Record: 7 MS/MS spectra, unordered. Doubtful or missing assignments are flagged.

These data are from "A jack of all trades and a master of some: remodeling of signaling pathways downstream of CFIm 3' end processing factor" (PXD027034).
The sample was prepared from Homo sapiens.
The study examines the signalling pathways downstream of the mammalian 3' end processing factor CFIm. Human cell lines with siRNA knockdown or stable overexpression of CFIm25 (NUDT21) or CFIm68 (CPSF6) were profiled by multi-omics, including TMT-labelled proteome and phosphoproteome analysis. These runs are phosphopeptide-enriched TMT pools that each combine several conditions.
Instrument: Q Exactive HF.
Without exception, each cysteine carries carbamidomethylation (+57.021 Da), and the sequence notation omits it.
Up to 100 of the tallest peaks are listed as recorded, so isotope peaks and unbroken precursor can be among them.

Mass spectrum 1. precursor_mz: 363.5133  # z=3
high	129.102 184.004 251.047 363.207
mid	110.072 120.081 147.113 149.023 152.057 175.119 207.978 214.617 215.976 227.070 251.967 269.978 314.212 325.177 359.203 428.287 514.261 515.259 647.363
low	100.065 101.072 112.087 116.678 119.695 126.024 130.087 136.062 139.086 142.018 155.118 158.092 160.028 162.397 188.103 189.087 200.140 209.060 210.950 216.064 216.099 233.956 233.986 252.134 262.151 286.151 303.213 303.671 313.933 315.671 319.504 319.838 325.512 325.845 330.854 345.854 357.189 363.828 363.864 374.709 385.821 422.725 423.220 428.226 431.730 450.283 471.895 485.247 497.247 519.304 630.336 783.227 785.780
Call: no reliable match

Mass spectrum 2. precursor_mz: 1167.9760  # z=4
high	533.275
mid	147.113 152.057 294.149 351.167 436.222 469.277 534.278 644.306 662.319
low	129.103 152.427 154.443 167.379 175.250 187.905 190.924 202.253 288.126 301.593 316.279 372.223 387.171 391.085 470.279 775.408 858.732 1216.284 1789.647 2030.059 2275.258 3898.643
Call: no confident match

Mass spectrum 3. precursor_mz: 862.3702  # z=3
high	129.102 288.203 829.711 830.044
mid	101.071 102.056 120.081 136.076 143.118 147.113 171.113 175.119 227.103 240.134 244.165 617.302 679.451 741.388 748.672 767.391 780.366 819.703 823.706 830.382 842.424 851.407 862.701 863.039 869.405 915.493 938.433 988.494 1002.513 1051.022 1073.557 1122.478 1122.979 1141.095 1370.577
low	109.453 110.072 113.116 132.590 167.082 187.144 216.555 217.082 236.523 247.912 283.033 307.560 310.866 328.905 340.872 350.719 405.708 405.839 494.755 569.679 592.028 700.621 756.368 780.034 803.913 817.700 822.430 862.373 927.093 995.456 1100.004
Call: no peptide assigned

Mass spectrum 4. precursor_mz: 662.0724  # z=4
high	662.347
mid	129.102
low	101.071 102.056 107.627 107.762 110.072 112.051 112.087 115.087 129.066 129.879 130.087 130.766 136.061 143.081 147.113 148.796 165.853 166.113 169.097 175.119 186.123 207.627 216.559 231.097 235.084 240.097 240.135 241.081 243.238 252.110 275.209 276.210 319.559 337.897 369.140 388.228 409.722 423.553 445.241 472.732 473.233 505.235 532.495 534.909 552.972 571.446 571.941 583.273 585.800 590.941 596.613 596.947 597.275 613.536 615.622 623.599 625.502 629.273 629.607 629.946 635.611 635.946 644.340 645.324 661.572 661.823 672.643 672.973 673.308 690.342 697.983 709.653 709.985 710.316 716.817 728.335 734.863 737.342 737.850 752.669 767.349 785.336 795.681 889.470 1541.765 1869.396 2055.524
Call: no peptide assigned

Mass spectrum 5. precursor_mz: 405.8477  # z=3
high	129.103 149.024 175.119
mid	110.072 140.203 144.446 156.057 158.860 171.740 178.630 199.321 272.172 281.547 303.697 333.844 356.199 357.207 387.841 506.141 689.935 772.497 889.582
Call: none found

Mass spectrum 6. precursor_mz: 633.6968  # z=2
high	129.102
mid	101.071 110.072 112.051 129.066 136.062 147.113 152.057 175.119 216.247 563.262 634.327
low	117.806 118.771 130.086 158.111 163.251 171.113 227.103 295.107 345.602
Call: no confident match

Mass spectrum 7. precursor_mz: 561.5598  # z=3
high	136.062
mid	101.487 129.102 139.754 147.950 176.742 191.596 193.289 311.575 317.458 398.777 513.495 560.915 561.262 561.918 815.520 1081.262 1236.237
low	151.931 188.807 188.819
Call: unidentified